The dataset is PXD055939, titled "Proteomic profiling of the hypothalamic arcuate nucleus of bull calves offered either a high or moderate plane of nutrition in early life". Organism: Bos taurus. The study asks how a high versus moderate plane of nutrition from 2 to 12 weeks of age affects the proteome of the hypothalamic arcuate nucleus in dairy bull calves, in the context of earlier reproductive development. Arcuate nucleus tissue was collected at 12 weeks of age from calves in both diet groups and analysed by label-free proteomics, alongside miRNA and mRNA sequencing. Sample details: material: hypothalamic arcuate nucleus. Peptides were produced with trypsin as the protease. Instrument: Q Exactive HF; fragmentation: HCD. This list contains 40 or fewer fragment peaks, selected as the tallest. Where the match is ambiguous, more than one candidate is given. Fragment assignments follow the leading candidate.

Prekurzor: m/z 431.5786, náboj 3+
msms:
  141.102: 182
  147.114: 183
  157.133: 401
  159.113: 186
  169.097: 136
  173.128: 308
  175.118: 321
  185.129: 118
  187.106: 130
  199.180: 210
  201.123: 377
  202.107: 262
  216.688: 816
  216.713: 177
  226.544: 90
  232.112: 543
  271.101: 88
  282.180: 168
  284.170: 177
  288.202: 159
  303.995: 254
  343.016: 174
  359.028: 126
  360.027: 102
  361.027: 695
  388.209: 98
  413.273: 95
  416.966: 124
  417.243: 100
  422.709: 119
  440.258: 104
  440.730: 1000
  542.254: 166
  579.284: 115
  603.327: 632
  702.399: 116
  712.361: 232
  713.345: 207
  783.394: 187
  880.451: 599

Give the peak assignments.
147.114 y_1 +K, 284.170 y_2 +H, 712.361 y_6, 783.394 y_7 +A, 880.451 y_8 +P, 440.730 y_8^2, 187.106 b_2 +VS, 413.273 b_4 +LL, 169.097 b_2-18, 282.180 b_3-18, 159.113 a_2

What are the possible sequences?
- VSLLPAAEEVHK (high)

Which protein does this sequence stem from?
ITPR interacting domain containing 2 (ITPRID2, A0A3Q1LNI4), residues 1200 to 1211.

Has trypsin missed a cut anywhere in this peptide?
No.